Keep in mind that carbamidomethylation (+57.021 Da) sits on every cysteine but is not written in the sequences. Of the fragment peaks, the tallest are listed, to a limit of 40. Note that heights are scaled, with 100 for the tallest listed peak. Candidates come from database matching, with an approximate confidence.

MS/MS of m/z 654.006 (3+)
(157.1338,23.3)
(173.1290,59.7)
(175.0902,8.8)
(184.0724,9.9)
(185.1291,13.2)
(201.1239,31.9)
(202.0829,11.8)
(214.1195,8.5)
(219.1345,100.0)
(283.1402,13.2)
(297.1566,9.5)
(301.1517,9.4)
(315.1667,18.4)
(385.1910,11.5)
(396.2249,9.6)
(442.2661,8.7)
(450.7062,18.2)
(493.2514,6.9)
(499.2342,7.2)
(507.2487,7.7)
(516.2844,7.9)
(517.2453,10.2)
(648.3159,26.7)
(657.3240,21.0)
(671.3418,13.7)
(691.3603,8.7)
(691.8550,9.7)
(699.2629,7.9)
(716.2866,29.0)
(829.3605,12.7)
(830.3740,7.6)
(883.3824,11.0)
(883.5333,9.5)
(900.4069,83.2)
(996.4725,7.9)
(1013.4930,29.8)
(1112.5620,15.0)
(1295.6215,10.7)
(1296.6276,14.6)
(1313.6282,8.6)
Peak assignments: y2 219.1345, b2 185.1291, b4 442.2661, b6 671.3418, b8 900.4069, b8++ 450.7062, b9 1013.4930, b9++ 507.2487, b10 1112.5620, b12 1313.6282, b12++ 657.3240, y2-H2O 201.1239, y5-H2O 516.2844, b8-NH3 883.3824, b9-NH3 996.4725, b12-H2O 1295.6215, b12-NH3 1296.6276, b12-H2O++ 648.3159, a2 157.1338, internal NS-H2O 184.0724, internal NS 202.0829, internal VN 214.1195, internal VNS-H2O 283.1402, internal NSI-H2O 297.1566, internal VNS 301.1517, internal NSI 315.1667
Putative peptide: ALKENDNDIVNSIMALSI - high, 90%
Theoretical neutral mass: 1958.9983 Da | Matched intensity: 73% | Cleavages seen: 8 of 17 | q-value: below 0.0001 | Organism: Gibberella zeae

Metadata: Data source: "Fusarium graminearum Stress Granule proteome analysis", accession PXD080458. This one is from Fusarium graminearum. The proteins had been digested by trypsin. Measured on Q Exactive.